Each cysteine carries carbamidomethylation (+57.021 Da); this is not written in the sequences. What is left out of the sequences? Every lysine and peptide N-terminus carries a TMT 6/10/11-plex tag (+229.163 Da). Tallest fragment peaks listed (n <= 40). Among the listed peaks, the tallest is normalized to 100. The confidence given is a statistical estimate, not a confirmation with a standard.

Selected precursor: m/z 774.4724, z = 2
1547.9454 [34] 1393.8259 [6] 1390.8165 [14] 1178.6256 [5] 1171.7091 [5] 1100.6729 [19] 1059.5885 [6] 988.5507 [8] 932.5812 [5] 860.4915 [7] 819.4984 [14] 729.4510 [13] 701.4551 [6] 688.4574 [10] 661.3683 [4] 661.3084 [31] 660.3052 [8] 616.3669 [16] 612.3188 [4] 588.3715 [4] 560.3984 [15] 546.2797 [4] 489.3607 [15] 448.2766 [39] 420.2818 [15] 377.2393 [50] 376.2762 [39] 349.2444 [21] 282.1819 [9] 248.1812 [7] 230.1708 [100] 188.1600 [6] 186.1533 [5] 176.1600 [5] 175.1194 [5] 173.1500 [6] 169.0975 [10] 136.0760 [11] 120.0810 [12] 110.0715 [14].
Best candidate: FAPAIMQALK - 0.99
PTMs: only the fixed ones
Elemental formula: C67[13C]8H124N14[15N]2O16S
Theoretical neutral mass: 1546.9311 Da
Explained intensity: 78%
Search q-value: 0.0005
Organism: Homo sapiens
Fragment matches: 120.0810 (imm(F)), 169.0975 (internal AP), 230.1708 (tag ion), 282.1819 (internal PAI), 349.2444 (a1), 376.2762 (y1), 377.2393 (b1), 420.2818 (a2), 448.2766 (b2), 489.3607 (y2), 560.3984 (y3), 588.3715 (a4), 612.3188 (internal PAIMQA), 616.3669 (b4), 688.4574 (y4), 701.4551 (a5), 729.4510 (b5), 819.4984 (y5), 860.4915 (b6), 932.5812 (y6), 988.5507 (b7), 1059.5885 (b8), 1100.6729 (y8), 1171.7091 (y9), 1547.9454 (p)

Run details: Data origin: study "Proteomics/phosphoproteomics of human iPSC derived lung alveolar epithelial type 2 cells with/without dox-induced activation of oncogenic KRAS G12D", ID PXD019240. Species of origin: Homo sapiens. Sample conditions: strain: iPSC line with NKX2-1 GFP and SFTPC tdTomato reporters; material: iPSC-derived alveolar epithelial type 2 cells; genotype: doxycycline-inducible KRAS G12D in AAVS1; extract: whole proteome; tmt mix: doxycycline vs vehicle. The proteins had been digested by trypsin. Measurements were performed with Q Exactive HF-X as the instrument. Where isotope peaks gave a fragment's charge, it was converted to its singly charged m/z.